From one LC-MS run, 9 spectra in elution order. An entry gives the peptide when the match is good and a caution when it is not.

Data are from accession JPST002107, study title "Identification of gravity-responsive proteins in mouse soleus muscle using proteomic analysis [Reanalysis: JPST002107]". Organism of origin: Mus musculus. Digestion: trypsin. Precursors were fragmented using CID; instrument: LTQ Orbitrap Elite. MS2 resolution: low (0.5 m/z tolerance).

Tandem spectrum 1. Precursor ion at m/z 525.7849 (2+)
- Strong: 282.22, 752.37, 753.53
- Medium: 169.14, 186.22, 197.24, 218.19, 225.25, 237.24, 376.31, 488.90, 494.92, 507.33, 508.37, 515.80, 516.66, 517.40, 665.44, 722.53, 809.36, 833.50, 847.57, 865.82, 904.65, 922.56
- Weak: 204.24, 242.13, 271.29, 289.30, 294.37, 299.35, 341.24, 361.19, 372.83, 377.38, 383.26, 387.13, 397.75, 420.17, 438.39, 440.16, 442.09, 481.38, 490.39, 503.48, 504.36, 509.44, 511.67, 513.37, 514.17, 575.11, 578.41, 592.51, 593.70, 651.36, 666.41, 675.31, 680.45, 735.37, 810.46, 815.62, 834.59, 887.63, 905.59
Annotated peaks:
- 752.37: y8
- 282.22: b2-NH3
- 753.53: y8 iso1
- 186.22: b1
- 507.33: y5
- 516.66: precursor-H2O++
- 833.50: b8
- 904.65: b9
- 665.44: y7
- 847.57: y9-H2O
- 376.31: y4
- 218.19: y2
- 299.35: b2
- 905.59: b9 iso1
- 578.41: y6
- 666.41: y7 iso1
- 289.30: y3
- 735.37: y8-NH3
- 490.39: y5-NH3
- 834.59: b8 iso1
Proposed peptide: [+57.0215]-KLSSAMSAAK
Chance of being right: 55%
Alternative assignments: K[+57.0215]LSSAMSAAK (20%)
Neutral mass: 1049.555 Da

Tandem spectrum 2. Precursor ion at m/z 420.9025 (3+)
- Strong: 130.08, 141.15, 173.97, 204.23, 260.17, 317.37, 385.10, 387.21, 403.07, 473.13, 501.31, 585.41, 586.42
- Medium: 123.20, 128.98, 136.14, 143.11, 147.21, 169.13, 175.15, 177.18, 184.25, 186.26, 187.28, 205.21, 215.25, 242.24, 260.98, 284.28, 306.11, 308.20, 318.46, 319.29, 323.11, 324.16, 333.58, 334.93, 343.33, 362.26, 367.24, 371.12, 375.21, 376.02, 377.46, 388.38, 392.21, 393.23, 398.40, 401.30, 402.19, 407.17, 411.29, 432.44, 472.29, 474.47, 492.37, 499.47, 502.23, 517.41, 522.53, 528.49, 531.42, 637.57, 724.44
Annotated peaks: -
Proposed peptide: not identified
Neutral mass: 1259.686 Da

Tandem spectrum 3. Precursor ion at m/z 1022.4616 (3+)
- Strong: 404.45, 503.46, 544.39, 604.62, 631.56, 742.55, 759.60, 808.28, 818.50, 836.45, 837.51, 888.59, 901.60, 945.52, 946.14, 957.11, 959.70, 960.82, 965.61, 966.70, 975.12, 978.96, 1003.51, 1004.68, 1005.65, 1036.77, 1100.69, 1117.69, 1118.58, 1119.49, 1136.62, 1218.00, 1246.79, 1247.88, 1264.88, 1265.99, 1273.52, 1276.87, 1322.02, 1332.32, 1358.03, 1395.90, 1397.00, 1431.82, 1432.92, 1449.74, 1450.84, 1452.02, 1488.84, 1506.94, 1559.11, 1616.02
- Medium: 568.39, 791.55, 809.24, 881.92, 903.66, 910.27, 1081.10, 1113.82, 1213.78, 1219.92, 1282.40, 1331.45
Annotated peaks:
- 1246.79: y12
- 1117.69: y11
- 888.59: y8
- 1264.88: b11
- 959.70: y9
- 631.56: y6
- 759.60: y7
- 901.60: y18++
- 960.82: y9 iso1
- 1616.02: y16
- 946.14: y27+++
- 1218.00: b23++
- 1118.58: y11 iso1
- 1265.99: b11 iso1
- 836.45: b7
- 503.46: y4
- 1247.88: y12 iso1
- 1100.69: y11-NH3
- 1136.62: b10
- 404.45: y3
- 975.12: b18++
- 1276.87: y25++
- 965.61: y19++
- 1282.40: b25++
Proposed peptide: ETPWHGQGQDQGQ[+0.9840]GPSQESAAEQGAVEKQ
Chance of being right: 35%
Alternative assignments: ETPWHGQGQDQGQGPSQESAAEQGAVEKQ with an M+1 precursor (20%); ETPWHGQGQDQGQGPSQ[+0.9840]ESAAEQGAVEKQ (15%); ETPWHGQGQDQ[+0.9840]GQGPSQESAAEQGAVEKQ (10%)
Neutral mass: 3064.363 Da

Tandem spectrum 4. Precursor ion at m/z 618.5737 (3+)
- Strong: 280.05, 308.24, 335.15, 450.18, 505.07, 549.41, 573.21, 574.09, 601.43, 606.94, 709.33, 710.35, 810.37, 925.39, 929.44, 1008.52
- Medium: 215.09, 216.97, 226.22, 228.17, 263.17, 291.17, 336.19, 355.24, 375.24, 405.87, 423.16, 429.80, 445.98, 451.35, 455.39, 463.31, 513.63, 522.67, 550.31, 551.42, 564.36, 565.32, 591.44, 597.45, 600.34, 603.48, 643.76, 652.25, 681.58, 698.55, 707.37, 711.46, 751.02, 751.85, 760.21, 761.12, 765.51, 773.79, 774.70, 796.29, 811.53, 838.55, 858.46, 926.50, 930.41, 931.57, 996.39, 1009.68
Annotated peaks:
- 335.15: y2
- 709.33: y5
- 450.18: y3
- 549.41: y4
- 810.37: y6
- 710.35: y5 iso1
- 929.44: b7
- 925.39: y7
- 308.24: b2
- 573.21: b9++
- 463.31: y7++
- 550.31: y4 iso1
- 930.41: b7 iso1
- 564.36: b9-H2O++
- 451.35: y3 iso1
- 773.79: y12++
- 522.67: b8++
- 405.87: y6++
- 996.39: y8
- 811.53: y6 iso1
- 858.46: b6
- 429.80: b6++
- 355.24: y5++
- 760.21: b12++
- 652.25: y10++
- 926.50: y7 iso1
- 423.16: b3
- 838.55: y13-H2O++
Proposed peptide: C[+57.0215]FDKFC[+57.0215]AN[+0.9840]TC[+57.0215]VDC[+57.0215]R
Chance of being right: 90%
PTMs: carbamidomethylation on C1, carbamidomethylation on C6, deamidation on N8, carbamidomethylation on C10 and carbamidomethylation on C13
Elemental formula: C74H112N22O26S4
Matched intensity: 60%
Bonds covered: 10 of 13
Neutral mass: 1852.699 Da

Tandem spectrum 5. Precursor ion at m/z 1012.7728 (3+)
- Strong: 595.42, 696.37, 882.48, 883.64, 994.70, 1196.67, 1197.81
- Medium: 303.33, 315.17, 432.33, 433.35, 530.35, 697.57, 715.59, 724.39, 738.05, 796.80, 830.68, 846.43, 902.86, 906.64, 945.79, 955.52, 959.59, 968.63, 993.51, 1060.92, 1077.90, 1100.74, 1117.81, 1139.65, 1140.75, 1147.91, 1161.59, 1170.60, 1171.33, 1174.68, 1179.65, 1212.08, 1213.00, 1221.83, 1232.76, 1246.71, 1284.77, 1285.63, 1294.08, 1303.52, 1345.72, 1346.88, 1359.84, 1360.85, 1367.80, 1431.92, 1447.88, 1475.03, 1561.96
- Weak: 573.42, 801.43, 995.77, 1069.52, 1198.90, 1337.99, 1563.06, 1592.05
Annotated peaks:
- 882.48: y6
- 1196.67: y9
- 696.37: y5
- 595.42: y4
- 1197.81: y9 iso1
- 883.64: y6 iso1
- 994.70: y7-NH3
- 1345.72: b11
- 993.51: y7-H2O
- 1359.84: y10
- 1077.90: b18++
- 902.86: y14++
- 1139.65: y8
- 1360.85: y10 iso1
- 1117.81: b9 or y18++
- 1179.65: y9-NH3
- 1346.88: b11 iso1
- 303.33: y2
- 1232.76: b10
- 432.33: y3
- 1212.08: b20-H2O++
- 1161.59: b19-H2O++
- 1561.96: y12
- 1170.60: b19++
- 738.05: b12++
- 1140.75: y8 iso1
- 530.35: b4
- 995.77: y7-NH3 iso1
- 1563.06: y12 iso1
- 801.43: b6
Proposed peptide: LDWDDRTTNDLEDSYGQEWTYEQR with an M+1 precursor
Chance of being right: 85%
PTMs: none
Elemental formula: C130H183N35O50
Matched intensity: 70%
Bonds covered: 13 of 23
Neutral mass: 3035.297 Da (M+1 peak)

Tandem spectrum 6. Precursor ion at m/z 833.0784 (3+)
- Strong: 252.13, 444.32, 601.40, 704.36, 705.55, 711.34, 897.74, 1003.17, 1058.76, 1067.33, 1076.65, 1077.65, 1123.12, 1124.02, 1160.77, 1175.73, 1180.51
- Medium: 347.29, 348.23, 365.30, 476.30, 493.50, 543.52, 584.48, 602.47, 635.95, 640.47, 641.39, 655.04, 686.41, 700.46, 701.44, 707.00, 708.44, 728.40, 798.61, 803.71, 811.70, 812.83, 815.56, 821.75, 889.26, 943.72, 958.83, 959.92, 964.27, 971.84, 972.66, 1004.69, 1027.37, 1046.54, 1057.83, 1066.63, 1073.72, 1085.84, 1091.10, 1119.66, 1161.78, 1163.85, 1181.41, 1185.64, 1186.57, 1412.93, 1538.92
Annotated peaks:
- 1180.51: y20++
- 252.13: b2
- 1123.12: y19++
- 1076.65: b9
- 601.40: y5
- 1160.77: y10
- 711.34: y12++
- 1077.65: b9 iso1
- 1175.73: b20++
- 347.29: b3-H2O
- 1057.83: y18-H2O++
- 584.48: y5-NH3
- 640.47: b5
- 1161.78: y10 iso1
- 811.70: y7-H2O
- 700.46: y6
- 958.83: y8
- 1066.63: y18++
- 493.50: b4
- 476.30: b4-NH3
- 1538.92: b13
- 641.39: b5 iso1
- 365.30: b3
- 1073.72: y9
- 812.83: y7-H2O iso1
- 959.92: y8 iso1
Proposed peptide: HNIQFSSFDIFSDEEVRQGLK with an M+1 precursor
Chance of being right: 65%
Alternative assignments: HNIQ[+0.9840]FSSFDIFSDEEVRQGLK (10%); HNIQFSSFDIFSDEEVRQ[+0.9840]GLK (5%)
Neutral mass: 2496.213 Da (M+1 peak)

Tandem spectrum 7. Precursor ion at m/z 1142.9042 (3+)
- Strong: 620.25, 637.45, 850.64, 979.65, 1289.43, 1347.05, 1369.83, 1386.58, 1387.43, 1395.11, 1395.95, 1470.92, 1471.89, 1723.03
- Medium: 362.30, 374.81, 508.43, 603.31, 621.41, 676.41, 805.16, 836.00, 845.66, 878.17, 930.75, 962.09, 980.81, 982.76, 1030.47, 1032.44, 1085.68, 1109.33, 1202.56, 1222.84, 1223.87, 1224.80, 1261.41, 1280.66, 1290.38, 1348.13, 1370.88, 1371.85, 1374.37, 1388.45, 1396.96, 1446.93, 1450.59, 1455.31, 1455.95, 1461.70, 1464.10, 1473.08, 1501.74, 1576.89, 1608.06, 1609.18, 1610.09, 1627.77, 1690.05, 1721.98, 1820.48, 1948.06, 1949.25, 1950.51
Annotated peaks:
- 1395.95: b24++
- 1369.83: y10
- 1289.43: y21++
- 1470.92: y11
- 850.64: b7
- 979.65: y7
- 1471.89: y11 iso1
- 1347.05: y22++
- 637.45: y4
- 1222.84: y9
- 1370.88: y10 iso1
- 508.43: y3
- 1721.98: y13
- 1464.10: y24++
- 980.81: y7 iso1
- 1223.87: y9 iso1
- 1608.06: y12
- 930.75: y23+++
- 1948.06: y15
- 1949.25: y15 iso1
Proposed peptide: C[+57.0215]VIKHPN[+0.9840]GTQETILLNHTFNETQIEWFR
Chance of being right: 75%
Alternative assignments: C[+57.0215]VIKHPNGTQ[+0.9840]ETILLNHTFNETQIEWFR (10%); C[+57.0215]VIKHPNGTQETILLN[+0.9840]HTFNETQIEWFR (5%); C[+57.0215]VIKHPNGTQETILLNHTFN[+0.9840]ETQIEWFR (5%)
Neutral mass: 3425.691 Da

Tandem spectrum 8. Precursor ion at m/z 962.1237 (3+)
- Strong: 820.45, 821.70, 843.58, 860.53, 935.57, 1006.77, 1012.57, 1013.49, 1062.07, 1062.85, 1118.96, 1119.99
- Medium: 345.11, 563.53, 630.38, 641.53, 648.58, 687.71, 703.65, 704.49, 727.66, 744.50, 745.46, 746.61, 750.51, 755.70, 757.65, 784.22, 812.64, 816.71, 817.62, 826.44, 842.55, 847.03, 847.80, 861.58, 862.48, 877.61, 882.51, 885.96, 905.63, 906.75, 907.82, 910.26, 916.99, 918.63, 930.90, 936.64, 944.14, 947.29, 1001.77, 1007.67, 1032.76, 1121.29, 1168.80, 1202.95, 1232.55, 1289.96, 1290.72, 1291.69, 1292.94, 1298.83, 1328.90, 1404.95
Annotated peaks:
- 1013.49: b17++
- 1012.57: y16++
- 860.53: b8
- 1118.96: y18++ or b19++
- 843.58: b8-NH3
- 1062.07: b18++ or y17++
- 861.58: b8 iso1
- 648.58: y5
- 842.55: y13++ or b8-H2O
- 1290.72: y10 or y21++
- 630.38: b6-H2O or y5-H2O
- 744.50: b7-NH3 or y6-NH3
- 727.66: y11++
Proposed peptide: SSEMNVLVPQDDDYREFPIPEQFK with an M+1 precursor
Chance of being right: 50%
Alternative assignments: SSEMNVLVPQDDDYREFPIPEQ[+0.9840]FK (25%)
Neutral mass: 2883.349 Da (M+1 peak)

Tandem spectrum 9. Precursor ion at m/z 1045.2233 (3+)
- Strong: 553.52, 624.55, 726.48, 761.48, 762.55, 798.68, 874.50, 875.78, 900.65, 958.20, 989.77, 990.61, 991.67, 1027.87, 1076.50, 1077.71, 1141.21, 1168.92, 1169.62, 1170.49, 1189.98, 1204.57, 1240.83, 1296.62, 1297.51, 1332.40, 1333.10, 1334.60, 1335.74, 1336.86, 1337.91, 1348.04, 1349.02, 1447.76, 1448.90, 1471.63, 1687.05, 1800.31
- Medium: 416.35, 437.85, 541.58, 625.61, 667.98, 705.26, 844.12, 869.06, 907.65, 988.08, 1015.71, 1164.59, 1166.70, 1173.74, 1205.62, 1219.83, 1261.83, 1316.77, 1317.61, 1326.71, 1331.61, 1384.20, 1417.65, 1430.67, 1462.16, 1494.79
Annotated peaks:
- 1334.60: b14
- 1204.57: y23++
- 991.67: b11
- 1447.76: b15
- 1297.51: y25++
- 900.65: y17++
- 1335.74: b14 iso1
- 875.78: y7
- 1349.02: y12
- 1687.05: y16
- 1333.10: y26++
- 990.61: y8
- 958.20: y18++
- 726.48: b8
- 1800.31: y17
- 1015.71: y19++
- 1462.16: y13
- 1219.83: b13
- 1316.77: b14-H2O
- 1173.74: y10-NH3
- 1261.83: y11
- 541.58: b6
- 844.12: y16++
- 1317.61: b14-H2O iso1
- 667.98: b14++
Proposed peptide: VADALANAAGHLDDLPGALSALSDLHAHKLR[+0.9840]
Chance of being right: 55%
Neutral mass: 3132.648 Da